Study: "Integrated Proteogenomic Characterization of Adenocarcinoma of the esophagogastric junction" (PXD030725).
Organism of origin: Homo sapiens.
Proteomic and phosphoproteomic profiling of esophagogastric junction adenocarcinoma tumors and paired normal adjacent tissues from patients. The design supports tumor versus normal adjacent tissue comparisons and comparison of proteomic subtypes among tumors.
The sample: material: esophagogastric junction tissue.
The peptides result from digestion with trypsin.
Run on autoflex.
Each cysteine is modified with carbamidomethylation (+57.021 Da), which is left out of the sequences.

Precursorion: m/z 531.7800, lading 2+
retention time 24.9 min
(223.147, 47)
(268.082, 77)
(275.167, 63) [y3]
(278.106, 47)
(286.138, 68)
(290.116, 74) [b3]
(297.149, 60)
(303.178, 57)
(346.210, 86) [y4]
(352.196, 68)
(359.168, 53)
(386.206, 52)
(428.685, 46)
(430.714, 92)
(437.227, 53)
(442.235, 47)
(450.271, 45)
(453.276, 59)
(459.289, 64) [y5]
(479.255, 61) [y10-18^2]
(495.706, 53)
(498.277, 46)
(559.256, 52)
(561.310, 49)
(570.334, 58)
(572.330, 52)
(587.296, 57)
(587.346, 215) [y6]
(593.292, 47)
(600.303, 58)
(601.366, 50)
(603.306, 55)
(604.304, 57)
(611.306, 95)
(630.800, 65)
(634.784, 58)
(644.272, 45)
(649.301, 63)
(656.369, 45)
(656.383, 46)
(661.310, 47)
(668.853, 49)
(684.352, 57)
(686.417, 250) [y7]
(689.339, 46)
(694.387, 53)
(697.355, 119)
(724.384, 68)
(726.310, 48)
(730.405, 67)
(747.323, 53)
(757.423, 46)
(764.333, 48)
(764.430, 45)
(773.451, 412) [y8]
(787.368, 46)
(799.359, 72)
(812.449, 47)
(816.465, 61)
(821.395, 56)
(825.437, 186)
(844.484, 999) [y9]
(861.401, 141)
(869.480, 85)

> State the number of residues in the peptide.
Residues: 11.

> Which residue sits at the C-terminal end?
That is lysine (K).

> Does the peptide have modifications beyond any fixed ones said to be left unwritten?
No modification to report.

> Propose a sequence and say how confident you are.
SMASVQLAGAK - near certain

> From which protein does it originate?
Cleavage and polyadenylation specificity factor subunit 1 (CPSF1, Q10570), residues 80 to 90.

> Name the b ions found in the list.
b3.